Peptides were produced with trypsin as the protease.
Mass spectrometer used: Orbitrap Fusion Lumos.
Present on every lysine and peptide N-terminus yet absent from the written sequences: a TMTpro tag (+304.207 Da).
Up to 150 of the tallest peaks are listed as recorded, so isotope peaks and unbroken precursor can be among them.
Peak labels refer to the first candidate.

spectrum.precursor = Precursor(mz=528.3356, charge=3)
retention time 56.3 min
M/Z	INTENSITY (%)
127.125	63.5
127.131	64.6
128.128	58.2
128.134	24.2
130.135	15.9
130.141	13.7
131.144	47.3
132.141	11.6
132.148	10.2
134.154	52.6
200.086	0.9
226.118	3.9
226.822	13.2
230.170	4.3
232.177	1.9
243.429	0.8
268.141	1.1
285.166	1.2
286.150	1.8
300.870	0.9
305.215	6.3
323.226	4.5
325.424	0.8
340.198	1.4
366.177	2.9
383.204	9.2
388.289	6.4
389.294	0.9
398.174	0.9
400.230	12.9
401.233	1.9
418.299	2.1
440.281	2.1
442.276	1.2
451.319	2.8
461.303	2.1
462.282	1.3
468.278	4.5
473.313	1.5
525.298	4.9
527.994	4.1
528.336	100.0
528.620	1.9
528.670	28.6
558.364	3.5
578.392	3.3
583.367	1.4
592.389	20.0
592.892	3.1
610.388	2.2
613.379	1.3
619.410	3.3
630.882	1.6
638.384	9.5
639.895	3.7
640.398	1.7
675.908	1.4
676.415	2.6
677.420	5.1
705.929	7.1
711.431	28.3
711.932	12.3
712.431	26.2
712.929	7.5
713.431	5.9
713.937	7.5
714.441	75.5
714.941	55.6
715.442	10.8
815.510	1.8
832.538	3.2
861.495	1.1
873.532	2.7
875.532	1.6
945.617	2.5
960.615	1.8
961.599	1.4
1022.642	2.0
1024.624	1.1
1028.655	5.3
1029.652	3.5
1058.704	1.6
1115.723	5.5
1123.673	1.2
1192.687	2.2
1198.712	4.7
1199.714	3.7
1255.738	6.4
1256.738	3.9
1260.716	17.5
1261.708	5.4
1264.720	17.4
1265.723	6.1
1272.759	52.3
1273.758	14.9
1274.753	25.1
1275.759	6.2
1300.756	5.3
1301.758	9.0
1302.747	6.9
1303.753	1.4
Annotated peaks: 400.230: y3 | 832.538: y4 | 945.617: y5 | 473.313: y5++ | 1058.704: y6 | 1115.723: y7 | 558.364: y7++ | 468.278: b1 | 525.298: b2 | 638.384: b3 | 592.389: b5++ | 285.166: y2-H2O | 286.150: y2-NH3 | 383.204: y3-NH3 | 815.510: y4-NH3 | 440.281: a1 | 610.388: a3 | 528.336: precursor+++ | 305.215: tag ion | 127.125: reporter ion | 127.131: reporter ion | 128.128: reporter ion | 128.134: reporter ion | 130.135: reporter ion | 130.141: reporter ion | 131.144: reporter ion | 132.141: reporter ion | 132.148: reporter ion | 134.154: reporter ion | 401.233: y3 M+1 | 528.670: precursor+++ M+1 | 592.892: b5++ M+1
Putative IDs:
1) YGLLKPQR [confident]
Mods: only the fixed ones
Formula: C61[13C]14H125N15[15N]4O17
Calculated monoisotopic mass: 1581.9852 Da
Share of listed intensity explained: 53%
Bond coverage: 5 of 7
Measured neutral mass: 1581.985 Da
Residues whose order the peaks leave open: P6-R8